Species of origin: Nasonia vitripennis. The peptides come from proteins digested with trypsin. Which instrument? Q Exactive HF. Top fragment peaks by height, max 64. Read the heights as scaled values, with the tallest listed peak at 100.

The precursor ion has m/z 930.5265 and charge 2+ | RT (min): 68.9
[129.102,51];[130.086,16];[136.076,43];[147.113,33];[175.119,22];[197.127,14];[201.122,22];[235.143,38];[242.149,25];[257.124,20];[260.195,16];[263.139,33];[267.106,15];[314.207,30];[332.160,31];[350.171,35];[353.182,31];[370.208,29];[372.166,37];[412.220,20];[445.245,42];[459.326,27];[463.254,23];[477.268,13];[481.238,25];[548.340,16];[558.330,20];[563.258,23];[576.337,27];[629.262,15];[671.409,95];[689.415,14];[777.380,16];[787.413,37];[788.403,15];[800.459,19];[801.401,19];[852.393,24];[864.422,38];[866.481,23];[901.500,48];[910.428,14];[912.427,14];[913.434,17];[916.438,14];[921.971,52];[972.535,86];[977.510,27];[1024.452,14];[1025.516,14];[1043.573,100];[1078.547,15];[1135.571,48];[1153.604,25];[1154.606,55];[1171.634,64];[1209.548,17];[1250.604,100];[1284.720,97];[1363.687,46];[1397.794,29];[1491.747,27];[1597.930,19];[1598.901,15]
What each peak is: 147.11 (y1), 260.20 (y2), 459.33 (y4), 671.41 (y6), 800.46 (y7), 901.50 (y8), 972.54 (y9), 1043.57 (y10), 1171.63 (y11), 1284.72 (y12), 1397.79 (y13), 1597.93 (y15), 263.14 (b2), 350.17 (b3), 463.25 (b4), 576.34 (b5), 689.42 (b6), 129.10 (y1-H2O), 130.09 (y1-NH3), 1153.60 (y11-H2O), 1154.61 (y11-NH3), 332.16 (b3-H2O), 445.25 (b4-H2O), 558.33 (b5-H2O), 235.14 (a2), 548.34 (a5), 201.12 (internal-SL), 242.15 (internal-LQ), 314.21 (internal-SLL), 412.22 (internal-PDAK), 136.08 (Imm-Y)
ID: YVSLLLQAATEPDAKLK, probability 99%
Molecular formula: C85H142N20O26; Share of listed intensity explained: 58%; Bond coverage: 13 of 16; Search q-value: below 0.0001; Organism: Nasonia vitripennis